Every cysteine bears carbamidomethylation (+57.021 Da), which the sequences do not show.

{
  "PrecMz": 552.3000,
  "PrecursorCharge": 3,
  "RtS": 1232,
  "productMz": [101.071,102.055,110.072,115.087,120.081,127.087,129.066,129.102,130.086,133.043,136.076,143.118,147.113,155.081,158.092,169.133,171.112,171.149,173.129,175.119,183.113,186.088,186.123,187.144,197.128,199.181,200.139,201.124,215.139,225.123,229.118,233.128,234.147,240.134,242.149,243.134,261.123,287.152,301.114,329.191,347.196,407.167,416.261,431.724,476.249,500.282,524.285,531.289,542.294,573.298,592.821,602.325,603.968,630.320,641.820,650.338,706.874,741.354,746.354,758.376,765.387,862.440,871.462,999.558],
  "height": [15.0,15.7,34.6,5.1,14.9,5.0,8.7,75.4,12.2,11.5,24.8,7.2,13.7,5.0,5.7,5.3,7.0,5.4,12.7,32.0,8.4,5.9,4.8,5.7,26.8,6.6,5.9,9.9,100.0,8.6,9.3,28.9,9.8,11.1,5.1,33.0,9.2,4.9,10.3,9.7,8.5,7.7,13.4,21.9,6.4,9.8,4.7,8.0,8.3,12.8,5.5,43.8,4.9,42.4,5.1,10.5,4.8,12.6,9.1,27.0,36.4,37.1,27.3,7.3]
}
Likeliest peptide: ELLN(deam)GQKLQGPETAR
P(correct): 90%
Other candidates: none found
Modifications: deamidation on N4; Formula: C70H119N21O25; Theoretical neutral mass: 1653.8686 Da; Protein: Glycerol-3-phosphate dehydrogenase [NAD(+)], cytoplasmic (GPD1, P21695); Position in protein: 290-304; Organism: Homo sapiens; Measured neutral mass: 1653.878 Da
Annotation:
immonium Q: 101.071
a1: 102.055
y1-NH3: 158.092
y1: 175.119
a2: 215.139
b2-H2O: 225.123
b2: 243.134
y5++: 287.152
internal N(deam)GQ: 301.114
y3-H2O: 329.191
y4: 476.249
y9++: 500.282
y5: 573.298
y11++: 592.821
y6: 630.320
y12-NH3++: 641.820
y12++: 650.338
y13++: 706.874
y7-NH3: 741.354
y7: 758.376
y8: 871.462
y9: 999.558

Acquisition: Derived from Homo sapiens. Experimental condition: material: tumor-near breast tissue section; clinical group: breast adenocarcinoma; method: label-free LC-MS/MS, Q Exactive. Digestion was done with trypsin. The spectra were recorded with HCD fragmentation.